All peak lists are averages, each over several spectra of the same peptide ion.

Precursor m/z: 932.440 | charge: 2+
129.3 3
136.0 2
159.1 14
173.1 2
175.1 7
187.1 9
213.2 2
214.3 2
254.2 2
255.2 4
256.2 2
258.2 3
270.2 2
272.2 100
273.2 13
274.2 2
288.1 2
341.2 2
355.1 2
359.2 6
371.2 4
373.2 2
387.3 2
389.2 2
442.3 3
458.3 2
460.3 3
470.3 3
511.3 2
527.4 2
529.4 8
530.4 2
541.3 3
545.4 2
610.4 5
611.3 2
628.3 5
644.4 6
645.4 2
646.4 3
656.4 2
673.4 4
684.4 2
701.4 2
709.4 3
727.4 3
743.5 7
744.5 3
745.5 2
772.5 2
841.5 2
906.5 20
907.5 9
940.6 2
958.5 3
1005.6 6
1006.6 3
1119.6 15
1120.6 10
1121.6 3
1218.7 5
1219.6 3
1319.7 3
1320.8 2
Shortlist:
1) SVADGDTVNVYVDAADPR [firm, 99%]
Mods: none | Theoretical neutral mass: 1862.8646 Da | Explained intensity: 75% | Bonds covered: 15 of 17 | Order not shown by the fragments: S1-V2, G5-D6
Peaks accounted for: y1 = 175.1, y2 = 272.2, y3 = 387.3, y4 = 458.3, y5 = 529.4, y6 = 644.4, y7 = 743.5, y8 = 906.5, y9 = 1005.6, y10 = 1119.6, y11 = 1218.7, y12 = 1319.7, b2 = 187.1, b3 = 258.2, b4 = 373.2, b7 = 646.4, b10 = 958.5, y2-H2O = 254.2, y2-NH3 = 255.2, b6-H2O = 527.4, b7-H2O = 628.3, b8-H2O = 727.4, b9-H2O = 841.5, a2 = 159.1, y5+i = 530.4, y6+i = 645.4, y7+i = 744.5, y8+i = 907.5, y9+i = 1006.6, y10+i = 1120.6, y11+i = 1219.6, y12+i = 1320.8

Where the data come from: The analysed material came from Zea mays. Fragmentation mode: HCD. MS2 resolution: low (0.5 m/z tolerance).